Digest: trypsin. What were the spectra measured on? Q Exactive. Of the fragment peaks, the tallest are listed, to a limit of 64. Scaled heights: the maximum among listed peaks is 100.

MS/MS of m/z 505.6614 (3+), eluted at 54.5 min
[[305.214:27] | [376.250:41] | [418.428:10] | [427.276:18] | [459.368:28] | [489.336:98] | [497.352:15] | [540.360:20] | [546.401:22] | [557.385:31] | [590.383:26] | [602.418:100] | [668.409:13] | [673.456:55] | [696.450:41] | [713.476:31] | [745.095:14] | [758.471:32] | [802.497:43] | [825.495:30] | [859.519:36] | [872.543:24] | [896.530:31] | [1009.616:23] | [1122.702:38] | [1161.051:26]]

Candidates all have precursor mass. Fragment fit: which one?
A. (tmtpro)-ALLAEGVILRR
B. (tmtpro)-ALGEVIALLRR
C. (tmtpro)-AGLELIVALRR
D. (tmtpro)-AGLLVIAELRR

Best fit: A

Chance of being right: 99%
Peak assignments:
- intact tag, 305.214
- b1, 376.250
- y3-NH3, 427.276
- b2, 489.336
- y4-NH3, 540.360
- y4, 557.385
- b3, 602.418
- b4, 673.456
- y6-NH3, 696.450
- y6, 713.476
- b5, 802.497
- y7-NH3, 825.495
- b6, 859.519
- y8-NH3, 896.530
- y9-NH3, 1009.616
- y10-NH3, 1122.702